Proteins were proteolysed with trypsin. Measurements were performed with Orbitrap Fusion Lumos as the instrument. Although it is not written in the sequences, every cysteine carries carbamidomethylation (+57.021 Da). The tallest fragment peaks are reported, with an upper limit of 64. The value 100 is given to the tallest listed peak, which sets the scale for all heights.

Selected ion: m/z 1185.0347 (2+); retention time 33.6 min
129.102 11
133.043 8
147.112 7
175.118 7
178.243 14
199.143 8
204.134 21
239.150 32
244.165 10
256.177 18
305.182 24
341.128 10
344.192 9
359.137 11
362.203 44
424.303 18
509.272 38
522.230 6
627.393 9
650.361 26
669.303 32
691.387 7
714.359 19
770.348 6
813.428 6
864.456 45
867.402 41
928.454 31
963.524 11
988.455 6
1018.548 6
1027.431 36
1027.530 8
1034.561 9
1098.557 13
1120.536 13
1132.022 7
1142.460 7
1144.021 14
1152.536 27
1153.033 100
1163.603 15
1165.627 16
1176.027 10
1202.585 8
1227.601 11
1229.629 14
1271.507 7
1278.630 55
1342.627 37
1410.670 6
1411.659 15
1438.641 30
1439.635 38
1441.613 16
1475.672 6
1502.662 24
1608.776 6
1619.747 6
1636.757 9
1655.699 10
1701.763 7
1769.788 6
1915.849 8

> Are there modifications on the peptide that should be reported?
Reportable modification: yes; oxidation on M5.

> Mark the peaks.
147.112 (y1 +K); 204.134 (y2 +G); 305.182 (y3 +T); 362.203 (y4 +G); 509.272 (y5 +F); 669.303 (y6 +C); 770.348 (y7 +T); 867.402 (y8 +P); 1027.431 (y9 +C); 1142.460 (y10 +D); 1271.507 (y11 +E); 1441.613 (y13 +VA); 1655.699 (y15 +VD); 256.177 (b2 +VR); 714.359 (b6); 813.428 (b7 +V); 928.454 (b8 +D); 1027.530 (b9 +V); 1098.557 (b10 +A); 1227.601 (b11 +E); 1342.627 (b12 +D); 1502.662 (b13 +C); 129.102 (y1-H2O); 344.192 (y4-H2O); 239.150 (b2-NH3); 650.361 (b6-CH4SO); 864.456 (b8-CH4SO); 963.524 (b9-CH4SO); 1034.561 (b10-CH4SO); 1163.603 (b11-CH4SO); 1278.630 (b12-CH4SO); 1636.757 (b15-CH4SO); 1153.033 (parent-CH4SO²⁺); 1176.027 (parent-H2O²⁺); 341.128 (internal CPT-H2O); 359.137 (internal CPT); 133.043 (immonium C(cam))

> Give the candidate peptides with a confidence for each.
1. VRPVM(+15.99)DVDVAEDCPTCFGTGK (confidence 0.99)

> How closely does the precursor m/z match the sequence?
Calc. m/z 1185.0322, error +2.1 ppm.